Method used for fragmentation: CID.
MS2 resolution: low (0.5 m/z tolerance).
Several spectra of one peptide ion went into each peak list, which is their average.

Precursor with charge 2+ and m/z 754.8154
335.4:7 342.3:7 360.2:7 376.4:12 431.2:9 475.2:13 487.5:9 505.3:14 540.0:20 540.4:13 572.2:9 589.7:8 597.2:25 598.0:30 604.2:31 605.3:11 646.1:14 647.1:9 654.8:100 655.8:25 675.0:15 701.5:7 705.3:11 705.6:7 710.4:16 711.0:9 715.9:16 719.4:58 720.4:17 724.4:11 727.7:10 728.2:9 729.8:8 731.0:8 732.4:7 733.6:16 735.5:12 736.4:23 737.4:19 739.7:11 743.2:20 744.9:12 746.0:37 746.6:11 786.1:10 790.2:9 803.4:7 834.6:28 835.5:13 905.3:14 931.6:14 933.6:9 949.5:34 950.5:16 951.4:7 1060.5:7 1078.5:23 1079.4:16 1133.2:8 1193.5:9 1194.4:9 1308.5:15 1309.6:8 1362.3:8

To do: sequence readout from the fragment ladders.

The 2+ precursor at m/z 754.8154 corresponds to a neutral mass of 1507.616 Da.

Series: y; read from: C-terminus; start: water plus a proton (19.018):
y ion 376.4: +357.4 = a stretch of undetermined residues
y ion 505.3: +128.9 = E
y ion 604.2: +98.9 = V
y ion 719.4: +115.2 = D
y ion 949.5: +230.1 = a gap that could be D + D, or E + T, or M + V
y ion 1078.5: +129.0 = E
y ion 1193.5: +115.0 = D
y ion 1308.5: +115.0 = D
From the final y ion to the full peptide (MH+): 200.1 = a gap that could be A + E, or C + P, or L/I + S, or T + V

The b ions, taken from the N-terminus, build up from a proton (1.007):
b ion 431.2: +430.2 = a stretch of undetermined residues
b ion 790.2: +359.0 = a stretch of undetermined residues
b ion 905.3: +115.1 = D

Combined: [200.1]DDE[230.1]DVE[357.4]. These steps give only the mass of each gap.

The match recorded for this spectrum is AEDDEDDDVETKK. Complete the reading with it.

The gap of 200.1 is AE, calculated 200.080.
The gap of 230.1 is DD, calculated 230.054.
The gap of 357.4 is TKK, calculated 357.238.
Its calculated mass is 1507.616 Da, and the precursor gives 1507.616.

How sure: near certain, 99%
Peak identities:
360.2: y6²⁺
376.4: y3
431.2: b4
475.2: y8²⁺
505.3: y4
540.0: y9²⁺
597.2: y10²⁺
604.2: y5
605.3: y5 13C
654.8: y11²⁺
701.5: y6-H2O
719.4: y6
720.4: y6 13C
746.0: p-H2O²⁺
790.2: b7
905.3: b8
949.5: y8
950.5: y8 13C
1060.5: y9-H2O
1078.5: y9
1079.4: y9 13C
1193.5: y10
1194.4: y10 13C
1308.5: y11
1309.6: y11 13C